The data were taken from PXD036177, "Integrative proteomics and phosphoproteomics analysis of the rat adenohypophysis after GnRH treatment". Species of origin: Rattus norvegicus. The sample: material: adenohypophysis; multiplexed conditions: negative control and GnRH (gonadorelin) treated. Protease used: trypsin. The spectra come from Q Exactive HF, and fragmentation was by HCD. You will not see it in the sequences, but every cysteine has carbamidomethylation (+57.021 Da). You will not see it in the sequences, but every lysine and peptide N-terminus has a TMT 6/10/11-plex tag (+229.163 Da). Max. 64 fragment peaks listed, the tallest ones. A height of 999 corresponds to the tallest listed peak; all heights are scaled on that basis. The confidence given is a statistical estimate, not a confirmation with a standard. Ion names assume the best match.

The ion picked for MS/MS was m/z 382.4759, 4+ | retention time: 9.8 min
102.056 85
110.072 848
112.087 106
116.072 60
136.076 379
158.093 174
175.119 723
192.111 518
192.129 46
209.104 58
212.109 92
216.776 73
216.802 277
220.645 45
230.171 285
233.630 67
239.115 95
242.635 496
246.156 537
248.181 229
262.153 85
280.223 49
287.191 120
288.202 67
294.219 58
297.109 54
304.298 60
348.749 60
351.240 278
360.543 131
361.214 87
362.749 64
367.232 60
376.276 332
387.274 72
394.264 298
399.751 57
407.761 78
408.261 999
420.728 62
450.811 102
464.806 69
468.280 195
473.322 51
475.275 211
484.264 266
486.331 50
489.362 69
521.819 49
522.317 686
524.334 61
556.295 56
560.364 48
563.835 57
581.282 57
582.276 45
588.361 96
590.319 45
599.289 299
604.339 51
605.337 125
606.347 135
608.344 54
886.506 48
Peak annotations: 110.07 is imm H, 112.09 is imm R-NH3, 158.09 is y1-NH3, 175.12 is y1, 192.11 is y3++, 209.10 is int HA, 230.17 is intact tag, 233.63 is y4-H2O++, 239.12 is int TH, 242.64 is y4++, 246.16 is y2, 294.22 is b1++, 351.24 is b2++, 399.75 is b3-NH3++, 408.26 is b3++, 464.81 is b4++, 484.26 is y4, 522.32 is b5++, 563.84 is b6-H2O++, 581.28 is y5-H2O, 599.29 is y5
Likeliest peptide: KNNIDTHAR
Reliability: 0.99
PTMs: only the fixed ones | Elemental formula: C59[13C]8H113N19[15N]2O19 | Theoretical neutral mass: 1525.8731 Da | Mass error: +0.9 ppm | Intensity explained: 60% | Protein match: Nardilysin (Nrdc, P47245) | Measured neutral mass: 1525.874 Da | Stretches of unproven order: none